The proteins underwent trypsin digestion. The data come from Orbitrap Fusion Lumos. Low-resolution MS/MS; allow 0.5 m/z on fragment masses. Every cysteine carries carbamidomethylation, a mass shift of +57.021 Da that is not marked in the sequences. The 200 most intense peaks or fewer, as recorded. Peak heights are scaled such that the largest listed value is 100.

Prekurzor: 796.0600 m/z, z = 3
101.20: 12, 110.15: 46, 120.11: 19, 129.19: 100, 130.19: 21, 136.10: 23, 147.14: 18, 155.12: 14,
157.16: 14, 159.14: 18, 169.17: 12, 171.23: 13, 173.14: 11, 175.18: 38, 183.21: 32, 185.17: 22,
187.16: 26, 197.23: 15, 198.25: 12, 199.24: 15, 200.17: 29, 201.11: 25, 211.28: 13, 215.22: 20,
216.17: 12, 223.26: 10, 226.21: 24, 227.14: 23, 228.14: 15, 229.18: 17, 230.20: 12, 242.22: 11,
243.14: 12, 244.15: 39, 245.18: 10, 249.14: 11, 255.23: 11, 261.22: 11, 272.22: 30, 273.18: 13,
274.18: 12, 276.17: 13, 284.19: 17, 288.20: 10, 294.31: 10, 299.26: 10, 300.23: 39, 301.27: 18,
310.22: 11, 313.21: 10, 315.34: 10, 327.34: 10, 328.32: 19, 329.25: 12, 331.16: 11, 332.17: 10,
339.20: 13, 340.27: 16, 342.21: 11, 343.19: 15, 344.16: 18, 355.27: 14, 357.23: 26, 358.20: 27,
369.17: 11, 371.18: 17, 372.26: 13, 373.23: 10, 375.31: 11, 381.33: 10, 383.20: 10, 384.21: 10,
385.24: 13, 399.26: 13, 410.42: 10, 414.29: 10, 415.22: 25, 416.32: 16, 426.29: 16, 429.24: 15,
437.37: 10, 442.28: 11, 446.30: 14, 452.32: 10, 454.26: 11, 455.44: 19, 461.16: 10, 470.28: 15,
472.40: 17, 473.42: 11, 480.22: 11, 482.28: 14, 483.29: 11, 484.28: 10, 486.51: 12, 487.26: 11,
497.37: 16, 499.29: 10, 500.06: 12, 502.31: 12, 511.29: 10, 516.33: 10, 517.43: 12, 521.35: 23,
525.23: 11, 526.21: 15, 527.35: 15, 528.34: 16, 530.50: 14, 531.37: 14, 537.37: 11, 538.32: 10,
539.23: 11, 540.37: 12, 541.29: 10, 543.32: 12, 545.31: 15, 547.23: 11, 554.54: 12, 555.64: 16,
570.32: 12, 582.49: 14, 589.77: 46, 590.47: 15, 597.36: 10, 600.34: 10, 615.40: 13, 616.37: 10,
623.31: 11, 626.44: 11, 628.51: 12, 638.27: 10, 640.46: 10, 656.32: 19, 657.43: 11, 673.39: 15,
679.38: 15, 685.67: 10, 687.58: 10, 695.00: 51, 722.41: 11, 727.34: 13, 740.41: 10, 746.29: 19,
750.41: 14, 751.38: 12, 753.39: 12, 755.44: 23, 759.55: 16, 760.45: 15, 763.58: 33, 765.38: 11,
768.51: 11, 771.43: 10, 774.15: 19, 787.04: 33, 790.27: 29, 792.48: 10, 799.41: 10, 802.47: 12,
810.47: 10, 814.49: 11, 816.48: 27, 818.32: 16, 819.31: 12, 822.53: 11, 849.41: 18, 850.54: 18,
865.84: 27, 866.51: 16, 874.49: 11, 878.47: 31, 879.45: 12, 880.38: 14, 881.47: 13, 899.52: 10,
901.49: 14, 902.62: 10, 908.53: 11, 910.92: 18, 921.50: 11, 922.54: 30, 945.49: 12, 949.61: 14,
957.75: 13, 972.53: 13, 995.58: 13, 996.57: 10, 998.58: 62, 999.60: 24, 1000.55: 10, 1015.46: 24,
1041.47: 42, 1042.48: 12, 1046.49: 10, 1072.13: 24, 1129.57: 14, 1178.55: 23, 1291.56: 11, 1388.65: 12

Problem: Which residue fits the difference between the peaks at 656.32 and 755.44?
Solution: The gap comes to 99.12. The residue that fits is valine (V), residue mass 99.07.

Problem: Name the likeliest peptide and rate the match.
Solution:
1) KDLDAIVNEPLHYDW(diox)EQLR | probable

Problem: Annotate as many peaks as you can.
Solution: [(101.20, "a1"), (110.15, "H immonium"), (136.10, "Y immonium"), (175.18, "y1"), (226.21, "b2-H2O"), (244.15, "b2"), (272.22, "b5^2"), (288.20, "y2"), (340.27, "b3-NH3"), (357.23, "b3"), (416.32, "y3"), (454.26, "b4-H2O"), (500.06, "b9^2"), (543.32, "b5"), (545.31, "y4"), (589.77, "y8^2"), (656.32, "b6"), (657.43, "b6 13C"), (673.39, "b12^2"), (695.00, "y10^2"), (755.44, "b7"), (759.55, "y11^2"), (763.58, "y5"), (816.48, "y12^2"), (878.47, "y6"), (879.45, "y6 13C"), (921.50, "b15^2"), (922.54, "y14^2"), (998.58, "b9"), (999.60, "b9 13C"), (1041.47, "y7"), (1042.48, "y7 13C"), (1072.13, "y17^2"), (1129.57, "y18^2"), (1178.55, "y8"), (1388.65, "y10")]

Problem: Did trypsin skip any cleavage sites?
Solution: Missed cleavage count: 1; located after K1.

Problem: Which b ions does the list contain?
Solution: b2, b3, b5, b6, b7, b9, b12 and b15.

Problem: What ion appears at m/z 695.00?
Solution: The peak at m/z 695.00 belongs to y10^2, i.e. the last 10 residues (PLHYDWEQLR), charge 2+.

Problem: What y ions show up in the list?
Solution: y1, y2, y3, y4, y5, y6, y7, y8, y10, y11, y12, y14, y17 and y18.